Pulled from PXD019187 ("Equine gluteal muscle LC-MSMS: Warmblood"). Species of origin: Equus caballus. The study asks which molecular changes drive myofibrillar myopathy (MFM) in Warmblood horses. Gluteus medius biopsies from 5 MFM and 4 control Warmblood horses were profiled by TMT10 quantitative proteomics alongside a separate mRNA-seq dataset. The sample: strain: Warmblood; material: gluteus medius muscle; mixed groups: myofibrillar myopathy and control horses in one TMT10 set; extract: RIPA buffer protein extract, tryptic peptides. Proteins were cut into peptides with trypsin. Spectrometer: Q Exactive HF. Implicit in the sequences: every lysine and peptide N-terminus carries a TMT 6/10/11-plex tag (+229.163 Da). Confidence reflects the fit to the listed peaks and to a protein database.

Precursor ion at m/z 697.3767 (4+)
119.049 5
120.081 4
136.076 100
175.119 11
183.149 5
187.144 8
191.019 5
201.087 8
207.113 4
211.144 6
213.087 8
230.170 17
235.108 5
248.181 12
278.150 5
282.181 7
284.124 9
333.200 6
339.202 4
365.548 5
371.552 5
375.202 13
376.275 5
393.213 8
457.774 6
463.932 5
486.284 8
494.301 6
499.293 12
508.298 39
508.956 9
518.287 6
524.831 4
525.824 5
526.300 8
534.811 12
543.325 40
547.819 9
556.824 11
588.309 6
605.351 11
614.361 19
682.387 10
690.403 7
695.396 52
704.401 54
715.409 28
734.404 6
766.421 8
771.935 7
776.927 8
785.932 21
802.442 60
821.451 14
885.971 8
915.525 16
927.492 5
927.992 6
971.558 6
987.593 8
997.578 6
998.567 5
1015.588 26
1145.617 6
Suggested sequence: RPLGNFTPPPTYAETLSTAPLASR
Match probability: 99%
PTMs: only the fixed ones | Chemical formula: C123[13C]4H201N32[15N]O37 | Calculated monoisotopic mass: 2785.4966 Da | Precursor mass error: -6.8 ppm | Matched intensity: 77% | Cleavages seen: 14 of 23 | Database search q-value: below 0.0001 | Protein match: Synaptopodin (SYNPO, A0A3Q2HD71) | Protein positions: 553-576 | Species: Equus caballus | Measured neutral mass: 2785.478 Da
Peak annotations:
  120.081 imm(F)
  136.076 imm(Y)
  175.119 y1
  183.149 internal-PL-CO
  201.087 internal-AE
  207.113 internal-YA-CO
  211.144 internal-PL
  230.170 whole tag
  235.108 internal-YA
  282.181 internal-APL
  393.213 y8-NH3^2
  457.774 b6^2
  499.293 b7-H2O^2
  508.298 b7^2
  526.300 y5-NH3
  543.325 y5
  547.819 b8-H2O^2
  556.824 b8^2
  605.351 b9^2
  614.361 y6
  695.396 b11-H2O^2
  704.401 b11^2
  715.409 y7
  776.927 b12-H2O^2
  785.932 b12^2
  802.442 y8
  821.451 b13^2
  885.971 b14^2
  915.525 y9
  927.492 b15-H2O^2
  927.992 b15-NH3^2
  987.593 a7
  997.578 b7-H2O
  998.567 b7-NH3
  1015.588 b7
  1145.617 y11